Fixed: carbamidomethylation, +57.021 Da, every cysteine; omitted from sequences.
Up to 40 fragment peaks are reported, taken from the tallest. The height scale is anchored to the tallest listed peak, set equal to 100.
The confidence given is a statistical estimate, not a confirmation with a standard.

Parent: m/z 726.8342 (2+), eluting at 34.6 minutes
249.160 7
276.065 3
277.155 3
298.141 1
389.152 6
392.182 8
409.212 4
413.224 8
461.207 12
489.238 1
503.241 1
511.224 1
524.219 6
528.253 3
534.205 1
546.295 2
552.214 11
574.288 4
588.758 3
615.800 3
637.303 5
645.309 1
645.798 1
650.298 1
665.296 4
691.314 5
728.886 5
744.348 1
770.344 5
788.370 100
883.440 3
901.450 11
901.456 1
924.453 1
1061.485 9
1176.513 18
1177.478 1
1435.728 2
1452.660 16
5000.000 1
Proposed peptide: YIDCIPYDHTR
Chance of being right: 99%
PTMs: only the fixed ones
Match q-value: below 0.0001
Precursor neutral mass: 1451.654 Da
Order taken from the database: Y1-I2, H9-R11
Assigned peaks: 788.370 is y6 | 1176.513 is y9 | 1452.660 is precursor | 552.214 is b4 | 901.450 is y7 | 1061.485 is y8 | 413.224 is y3 | 392.182 is b3 | 249.160 is a2 | 524.219 is a4 | 389.152 is int. IDC | 691.314 is y5 | 637.303 is a5 | 665.296 is b5 | 277.155 is b2 | 588.758 is y9 2+ | 276.065 is int. DC | 883.440 is y7-H2O | 528.253 is y4 | 511.224 is y4-NH3 | 489.238 is int. IPYD | 534.205 is b4-H2O

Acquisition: The sample is from Adineta vaga. Experimental condition: material: whole animal soluble protein extract. Proteolytic enzyme: trypsin. Mass spectrometer used: timsTOF Pro.